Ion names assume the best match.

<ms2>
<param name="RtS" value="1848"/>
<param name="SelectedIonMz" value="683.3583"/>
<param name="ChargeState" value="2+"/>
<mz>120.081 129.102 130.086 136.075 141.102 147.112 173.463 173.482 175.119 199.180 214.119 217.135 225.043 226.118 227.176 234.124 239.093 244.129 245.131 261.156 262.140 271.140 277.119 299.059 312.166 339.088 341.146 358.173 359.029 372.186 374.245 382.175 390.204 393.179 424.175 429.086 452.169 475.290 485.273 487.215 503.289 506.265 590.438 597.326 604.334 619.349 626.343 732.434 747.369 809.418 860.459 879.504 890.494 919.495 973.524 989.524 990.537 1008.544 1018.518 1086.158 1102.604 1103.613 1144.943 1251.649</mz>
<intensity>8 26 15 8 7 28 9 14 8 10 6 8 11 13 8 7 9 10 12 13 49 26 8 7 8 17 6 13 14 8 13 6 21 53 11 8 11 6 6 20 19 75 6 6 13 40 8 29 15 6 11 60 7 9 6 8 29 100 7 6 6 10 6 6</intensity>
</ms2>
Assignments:
* 147.11 = y1
* 262.14 = y2
* 393.18 = y3
* 506.27 = y4
* 619.35 = y5
* 732.43 = y6
* 879.50 = y7
* 1008.54 = y8
* 358.17 = b2
* 487.22 = b3
* 747.37 = b5
* 860.46 = b6
* 129.10 = y1-18
* 130.09 = y1-17
* 244.13 = y2-18
* 990.54 = y8-18
* 341.15 = b2-17
* 199.18 = int LI-28
* 217.14 = int LM-28
* 227.18 = int LI
* 245.13 = int LM
* 277.12 = int EF
* 372.19 = int K[GG]E
* 374.25 = int FLI
* 390.20 = int EFL
* 503.29 = int EFLI
* 120.08 = imm F
Leading candidate: DK[GG]EFLILMDK
Conf.: very strong, 99%
Mods: a diglycine remnant of ubiquitin on K2; Bond coverage: 8 of 9; Protein match: Cytochrome P450 2C29 (Cyp2c29, Q64458); Position in protein: 191-200; Organism: Mus musculus

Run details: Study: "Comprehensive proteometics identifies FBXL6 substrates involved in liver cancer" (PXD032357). This one is from Mus musculus. Protease used: trypsin. MS/MS on Orbitrap Fusion, fragmentation by HCD.